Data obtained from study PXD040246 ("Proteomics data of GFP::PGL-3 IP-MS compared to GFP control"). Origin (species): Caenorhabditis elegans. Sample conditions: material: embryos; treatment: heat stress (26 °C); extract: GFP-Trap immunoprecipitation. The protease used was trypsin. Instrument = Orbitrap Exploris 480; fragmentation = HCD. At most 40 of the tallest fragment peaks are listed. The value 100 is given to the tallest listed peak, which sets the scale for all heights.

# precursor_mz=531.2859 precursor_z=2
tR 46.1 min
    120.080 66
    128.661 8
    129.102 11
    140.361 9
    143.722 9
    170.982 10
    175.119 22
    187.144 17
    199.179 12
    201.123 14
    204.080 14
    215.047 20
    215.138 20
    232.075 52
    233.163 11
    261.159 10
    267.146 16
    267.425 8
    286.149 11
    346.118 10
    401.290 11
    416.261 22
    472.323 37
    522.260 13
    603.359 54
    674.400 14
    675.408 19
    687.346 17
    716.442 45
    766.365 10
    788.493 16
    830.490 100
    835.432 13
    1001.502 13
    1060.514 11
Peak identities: 830.490 -> y7 | 603.359 -> y5 | 232.075 -> b2 | 716.442 -> y6 | 472.323 -> y4 | 175.119 -> y1 | 204.080 -> a2 | 401.290 -> y3 | 346.118 -> b3
Top hit: AC(cam)NLMAIIR [99%]
Modifications: carbamidomethylation on C2
Elemental formula: C44H80N14O12S2
Monoisotopic mass: 1060.5522 Da
Error: +4.8 ppm
Bonds covered: 6 of 8
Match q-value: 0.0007
Neutral mass: 1060.557 Da
Order not fixed by the main ion series: A1-C2